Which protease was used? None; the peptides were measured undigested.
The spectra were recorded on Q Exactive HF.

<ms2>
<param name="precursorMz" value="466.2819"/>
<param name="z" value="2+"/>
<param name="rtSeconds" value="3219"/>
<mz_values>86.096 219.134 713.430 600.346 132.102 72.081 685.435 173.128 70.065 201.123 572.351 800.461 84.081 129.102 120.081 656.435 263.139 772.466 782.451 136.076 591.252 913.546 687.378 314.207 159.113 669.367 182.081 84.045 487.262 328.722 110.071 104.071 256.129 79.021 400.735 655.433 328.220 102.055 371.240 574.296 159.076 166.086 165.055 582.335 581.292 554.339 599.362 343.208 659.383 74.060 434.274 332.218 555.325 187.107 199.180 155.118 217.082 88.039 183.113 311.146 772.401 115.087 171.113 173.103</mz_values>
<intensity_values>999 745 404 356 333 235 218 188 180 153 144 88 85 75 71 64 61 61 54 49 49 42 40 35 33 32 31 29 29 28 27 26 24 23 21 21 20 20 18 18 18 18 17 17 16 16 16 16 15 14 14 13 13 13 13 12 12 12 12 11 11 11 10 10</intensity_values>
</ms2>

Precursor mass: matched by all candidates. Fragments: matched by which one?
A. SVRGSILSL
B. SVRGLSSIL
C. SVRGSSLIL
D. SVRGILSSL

(A)
Matching the b and y ions to the spectrum gives 10 for A, 8 for B, 8 for C and 7 for D.

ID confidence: 98%
Fragment matches:
132.102 → y1
219.134 → y2
332.218 → y3
187.107 → b2
343.208 → b3
487.262 → b5
600.346 → b6
713.430 → b7
800.461 → b8
400.735 → b8^2
201.123 → y2-H2O
314.207 → y3-H2O
582.335 → b6-H2O
782.451 → b8-H2O
159.113 → a2
572.351 → a6
685.435 → a7
772.466 → a8
72.081 → immonium V
86.096 → immonium L/I